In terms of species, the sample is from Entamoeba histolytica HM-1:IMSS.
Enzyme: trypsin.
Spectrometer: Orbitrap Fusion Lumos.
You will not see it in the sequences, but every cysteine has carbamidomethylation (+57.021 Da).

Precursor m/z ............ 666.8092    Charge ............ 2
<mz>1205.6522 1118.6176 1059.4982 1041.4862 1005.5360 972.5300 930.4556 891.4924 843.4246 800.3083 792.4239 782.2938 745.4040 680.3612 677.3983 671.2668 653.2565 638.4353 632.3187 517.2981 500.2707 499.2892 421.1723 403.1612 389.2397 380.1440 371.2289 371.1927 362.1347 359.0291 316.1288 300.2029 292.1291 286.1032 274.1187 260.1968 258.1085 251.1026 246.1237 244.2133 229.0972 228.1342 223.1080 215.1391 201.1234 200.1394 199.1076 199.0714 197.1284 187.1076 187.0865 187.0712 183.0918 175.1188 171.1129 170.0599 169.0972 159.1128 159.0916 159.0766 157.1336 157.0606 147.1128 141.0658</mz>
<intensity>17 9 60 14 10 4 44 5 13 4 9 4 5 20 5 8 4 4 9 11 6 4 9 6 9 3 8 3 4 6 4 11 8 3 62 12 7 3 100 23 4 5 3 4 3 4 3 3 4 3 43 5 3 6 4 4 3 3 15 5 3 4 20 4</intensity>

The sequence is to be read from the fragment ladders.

Precursor m/z 666.8092, charge 2+, neutral mass 1331.604 Da.

The y ladder begins at 19.018 (water plus a proton) and is read from the C-terminus:
y1 147.1128: +128.0950 = K
y2 260.1968: +113.0840 = L/I
y3 389.2397: +129.0429 = E
y4 517.2981: +128.0584 = Q
y5 680.3612: +163.0631 = Y
y6 843.4246: +163.0634 = Y
y7 930.4556: +87.0310 = S
y8 1059.4982: +129.0426 = E
MH+ minus the last y ion: 273.11 = a mass that would fit C(+57.02) + L/I, or S + W

With a proton (1.007) as the starting point, the b ladder from the N-terminus reads:
b2 274.1187: +273.1114 = a mass that would fit C(+57.02) + L/I, or S + W
b3 403.1612: +129.0425 = E
b5 653.2565: +250.0953 = a mass that would fit S + Y

Partial sequence: [273.1114 Da]ESYYQELK. Leu and Ile weigh the same, so both are written L.

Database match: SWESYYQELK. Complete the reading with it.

SW weighs 273.111, for the gap of 273.1114.
Its calculated mass is 1331.603 Da, and the precursor gives 1331.604.

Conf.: firm
Ions assigned:
147.1128	y1+
159.0916	imm(W)
223.1080	internal SY-CO
246.1237	a2+
251.1026	internal SY
258.1085	internal QE
260.1968	y2+
274.1187	b2+
292.1291	internal YQ
316.1288	internal WE
362.1347	internal ESY-H2O
371.1927	internal QEL
371.2289	y3-H2O+
380.1440	internal ESY
389.2397	y3+
403.1612	b3+
421.1723	internal YQE
499.2892	y4-H2O+
500.2707	y4-NH3+
517.2981	y4+
653.2565	b5+
680.3612	y5+
843.4246	y6+
930.4556	y7+
1041.4862	y8-H2O+
1059.4982	y8+
Probably mixed in: KSLNVDELFIR (2+, m/z 667.38): y1+ 175.1188, y5+ 677.3983, y6+ 792.4239, y7+ 891.4924, y8+ 1005.5360, y9+ 1118.6176, y10+ 1205.6522